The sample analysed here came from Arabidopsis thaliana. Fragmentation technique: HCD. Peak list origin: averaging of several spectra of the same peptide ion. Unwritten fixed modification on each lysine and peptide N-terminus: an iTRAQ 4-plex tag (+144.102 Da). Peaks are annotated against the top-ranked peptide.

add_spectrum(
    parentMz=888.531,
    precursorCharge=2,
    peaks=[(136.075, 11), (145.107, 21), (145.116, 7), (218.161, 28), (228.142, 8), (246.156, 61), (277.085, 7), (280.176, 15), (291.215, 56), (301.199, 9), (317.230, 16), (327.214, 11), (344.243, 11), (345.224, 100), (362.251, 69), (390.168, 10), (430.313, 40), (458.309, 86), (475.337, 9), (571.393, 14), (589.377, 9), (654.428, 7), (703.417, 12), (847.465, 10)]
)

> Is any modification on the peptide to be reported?
Yes. Mods: oxidation on M5.

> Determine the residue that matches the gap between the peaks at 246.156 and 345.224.
The peaks are 99.068 apart, matching valine (V) with residue mass 99.068.

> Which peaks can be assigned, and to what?
291.215: y1 +K
362.251: y2 +A
475.337: y3 +I
589.377: y4 +N
703.417: y5 +N
246.156: b1 +T
345.224: b2 +V
458.309: b3 +L
571.393: b4 +I
847.465: b6 +M(+15.99)E
344.243: y2-18
327.214: b2-18
654.428: b5-64
218.161: a1
317.230: a2
430.313: a3
277.085: internal M(+15.99)E
390.168: internal IM(+15.99)E
145.107: cleaved tag

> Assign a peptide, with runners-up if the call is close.
TVLIM(+15.99)ELINNIAK [0.99]

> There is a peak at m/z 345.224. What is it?
The peak at m/z 345.224 is the ion b2, which here means the first 2 residues (TV), charge 1+.

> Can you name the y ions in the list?
y1, y2, y3, y4 and y5.

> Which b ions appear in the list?
b1, b2, b3, b4 and b6.

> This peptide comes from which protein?
ATP synthase subunit beta, chloroplastic (atpB, P19366), residues 179 to 191.